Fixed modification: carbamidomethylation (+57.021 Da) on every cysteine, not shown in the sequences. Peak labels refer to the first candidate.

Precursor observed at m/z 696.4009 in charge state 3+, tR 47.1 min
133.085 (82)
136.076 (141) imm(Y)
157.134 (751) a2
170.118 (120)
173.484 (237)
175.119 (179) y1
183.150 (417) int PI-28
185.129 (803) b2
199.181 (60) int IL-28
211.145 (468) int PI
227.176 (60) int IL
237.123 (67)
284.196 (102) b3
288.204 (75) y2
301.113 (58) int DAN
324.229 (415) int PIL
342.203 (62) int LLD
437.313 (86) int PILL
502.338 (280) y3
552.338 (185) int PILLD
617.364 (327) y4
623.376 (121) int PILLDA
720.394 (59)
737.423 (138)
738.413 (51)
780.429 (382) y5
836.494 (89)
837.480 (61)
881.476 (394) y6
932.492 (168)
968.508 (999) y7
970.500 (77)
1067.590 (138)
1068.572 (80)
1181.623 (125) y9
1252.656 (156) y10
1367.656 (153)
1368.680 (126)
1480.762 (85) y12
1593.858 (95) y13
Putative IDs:
  AIVPILLDANVSTYDK[hydroxyisobutyryl]IR: 0.90
Modifications: hydroxyisobutyrylation on K16 | Monoisotopic mass: 2086.1674 Da | Mass error: +6.4 ppm | Bond coverage: 13 of 17 | Species: Mus musculus | Residues the ladder does not order: A1-I2, P4-I5, L7-D8, N10-V11

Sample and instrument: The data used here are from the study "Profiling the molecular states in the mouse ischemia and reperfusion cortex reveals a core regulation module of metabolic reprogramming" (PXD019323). Biological source: Mus musculus. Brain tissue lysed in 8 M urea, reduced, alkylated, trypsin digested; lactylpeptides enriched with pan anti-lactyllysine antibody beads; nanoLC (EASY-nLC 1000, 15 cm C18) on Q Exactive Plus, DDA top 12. Digestion protease: trypsin. Instrument = Q Exactive Plus; fragmentation = HCD.